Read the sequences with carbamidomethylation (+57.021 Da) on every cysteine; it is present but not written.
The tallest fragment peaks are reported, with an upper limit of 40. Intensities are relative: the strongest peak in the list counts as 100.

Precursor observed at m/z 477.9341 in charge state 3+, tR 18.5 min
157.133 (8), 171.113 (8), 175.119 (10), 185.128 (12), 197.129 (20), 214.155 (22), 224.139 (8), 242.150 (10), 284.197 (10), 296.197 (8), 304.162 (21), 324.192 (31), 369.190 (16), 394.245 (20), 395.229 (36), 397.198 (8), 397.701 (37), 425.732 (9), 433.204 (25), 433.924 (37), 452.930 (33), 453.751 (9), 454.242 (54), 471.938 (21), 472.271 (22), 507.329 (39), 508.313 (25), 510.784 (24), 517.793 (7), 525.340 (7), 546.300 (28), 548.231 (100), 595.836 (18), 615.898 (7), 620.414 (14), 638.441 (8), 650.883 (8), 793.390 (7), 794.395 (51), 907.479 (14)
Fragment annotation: no assignments
Sequences that fit: not identified

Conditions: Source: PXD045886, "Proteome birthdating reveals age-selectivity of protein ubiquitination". Sample species: Homo sapiens. The sample: treatment: vehicle (DMSO). Digestion enzyme: trypsin. The mass spectrometer used was Orbitrap Fusion Lumos, with HCD as the fragmentation method.